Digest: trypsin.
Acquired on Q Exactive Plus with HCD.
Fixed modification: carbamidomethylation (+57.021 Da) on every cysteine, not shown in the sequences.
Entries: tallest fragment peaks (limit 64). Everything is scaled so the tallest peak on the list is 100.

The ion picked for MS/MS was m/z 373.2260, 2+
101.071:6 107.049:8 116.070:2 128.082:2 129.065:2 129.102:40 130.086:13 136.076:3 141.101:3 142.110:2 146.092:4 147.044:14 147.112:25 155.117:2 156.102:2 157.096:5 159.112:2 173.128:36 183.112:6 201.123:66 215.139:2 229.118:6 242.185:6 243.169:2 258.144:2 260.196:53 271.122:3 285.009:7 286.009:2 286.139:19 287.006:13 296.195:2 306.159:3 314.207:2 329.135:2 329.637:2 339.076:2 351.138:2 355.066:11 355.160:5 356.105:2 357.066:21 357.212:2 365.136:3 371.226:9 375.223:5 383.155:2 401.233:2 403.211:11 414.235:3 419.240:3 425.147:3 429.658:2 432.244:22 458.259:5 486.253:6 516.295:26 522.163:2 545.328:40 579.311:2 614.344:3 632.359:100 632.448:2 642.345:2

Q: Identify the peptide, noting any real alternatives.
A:
1. ISLGDLK | 99%

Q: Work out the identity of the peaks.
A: 129.102 = y1-H2O, 130.086 = y1-NH3, 147.112 = y1, 173.128 = a2, 183.112 = b2-H2O, 201.123 = b2, 229.118 = DL internal, 242.185 = y2-H2O, 243.169 = y2-NH3, 258.144 = SLG internal, 260.196 = y2, 286.139 = LGD internal, 296.195 = b3-H2O, 314.207 = b3, 357.212 = y3-H2O, 371.226 = b4, 375.223 = y3, 414.235 = y4-H2O, 432.244 = y4, 458.259 = a5, 486.253 = b5, 545.328 = y5, 614.344 = y6-H2O, 632.359 = y6

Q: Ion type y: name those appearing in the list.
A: y1, y2, y3, y4, y5 and y6.

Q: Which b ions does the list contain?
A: b2, b3, b4 and b5.